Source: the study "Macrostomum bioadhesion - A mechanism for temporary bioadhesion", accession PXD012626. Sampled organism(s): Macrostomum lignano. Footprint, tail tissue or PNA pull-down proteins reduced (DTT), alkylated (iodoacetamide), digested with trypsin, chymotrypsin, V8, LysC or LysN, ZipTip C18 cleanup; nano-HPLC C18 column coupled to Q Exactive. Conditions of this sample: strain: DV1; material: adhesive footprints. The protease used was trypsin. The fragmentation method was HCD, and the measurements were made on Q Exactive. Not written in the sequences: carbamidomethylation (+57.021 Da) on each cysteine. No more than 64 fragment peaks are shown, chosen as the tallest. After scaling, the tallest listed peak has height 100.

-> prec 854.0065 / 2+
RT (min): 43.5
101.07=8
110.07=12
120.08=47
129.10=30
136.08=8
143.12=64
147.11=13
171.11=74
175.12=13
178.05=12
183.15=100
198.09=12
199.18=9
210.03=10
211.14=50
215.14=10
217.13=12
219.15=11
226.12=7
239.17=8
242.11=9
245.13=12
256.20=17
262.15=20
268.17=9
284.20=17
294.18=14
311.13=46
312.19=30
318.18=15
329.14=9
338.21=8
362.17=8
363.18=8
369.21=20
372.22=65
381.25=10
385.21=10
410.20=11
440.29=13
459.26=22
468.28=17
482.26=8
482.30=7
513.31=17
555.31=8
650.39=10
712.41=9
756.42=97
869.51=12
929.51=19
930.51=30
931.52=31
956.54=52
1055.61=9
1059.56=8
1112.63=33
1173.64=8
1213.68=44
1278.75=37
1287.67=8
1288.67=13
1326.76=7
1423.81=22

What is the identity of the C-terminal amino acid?
The residue is lysine (K).

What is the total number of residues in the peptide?
A total of 18 residues.

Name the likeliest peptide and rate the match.
  AVLPITGVSLPSLSPGAK (confidence 0.99)

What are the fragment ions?
183.15 int LP-CO, 756.42 y8, 171.11 b2, 372.22 y4, 143.12 a2, 956.54 y10, 211.14 int LP, 1213.68 y13, 1112.63 y12, 129.10 y1-H2O, 312.19 int PIT, 459.26 y5, 1423.81 y15, 369.21 int PITG, 284.20 b3, 468.28 int PITGV, 256.20 a3, 294.18 int PIT-H2O, 147.11 y1, 869.51 y9, 385.21 int SLPS, 215.14 int IT, 381.25 b4, 1055.61 y11, 712.41 y15++, 242.11 int SPG, 555.31 y6-NH3, 482.26 int PSLSP, 1326.76 y14, 226.12 int PGA

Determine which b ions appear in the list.
b2, b3 and b4.